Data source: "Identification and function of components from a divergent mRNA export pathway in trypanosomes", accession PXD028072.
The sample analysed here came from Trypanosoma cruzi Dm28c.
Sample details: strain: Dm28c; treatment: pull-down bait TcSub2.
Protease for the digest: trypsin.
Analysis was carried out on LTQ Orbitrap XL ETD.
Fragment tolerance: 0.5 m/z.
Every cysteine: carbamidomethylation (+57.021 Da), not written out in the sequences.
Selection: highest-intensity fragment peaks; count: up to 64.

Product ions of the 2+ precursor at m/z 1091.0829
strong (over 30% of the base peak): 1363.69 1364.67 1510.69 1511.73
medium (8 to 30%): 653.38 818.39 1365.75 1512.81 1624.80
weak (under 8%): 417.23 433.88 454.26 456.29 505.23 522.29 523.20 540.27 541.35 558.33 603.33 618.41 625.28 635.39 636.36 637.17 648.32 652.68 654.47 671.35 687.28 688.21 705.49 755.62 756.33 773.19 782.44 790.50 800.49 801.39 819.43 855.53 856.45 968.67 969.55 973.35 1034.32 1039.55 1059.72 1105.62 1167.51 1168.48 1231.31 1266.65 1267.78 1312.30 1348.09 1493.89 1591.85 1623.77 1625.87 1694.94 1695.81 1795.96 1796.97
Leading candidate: SQGITALFPVQALTYEAIMK
Assignment confidence: 99%
Chemical formula: C100H161N23O29S
Calculated monoisotopic mass: 2180.1551 Da
Share of listed intensity explained: 73%
Cleavages seen: 9 of 19
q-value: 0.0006
Source protein: RNA helicase (TCDM_07268, V5BEY7)
Position in protein: 67-86
Species: Trypanosoma cruzi
Observed mass: 2180.151 Da
Ions assigned:
540.27: b6-H2O
558.33: b6
653.38: b7-H2O
671.35: b7
790.50: a8
800.49: b8-H2O
818.39: b8
819.43: b8+i
855.53: y7
856.45: y7+i
1039.55: y9
1167.51: y10
1168.48: y10+i
1266.65: y11
1267.78: y11+i
1363.69: y12
1364.67: y12+i
1510.69: y13
1511.73: y13+i
1623.77: y14
1694.94: y15
1695.81: y15+i
1795.96: y16
1796.97: y16+i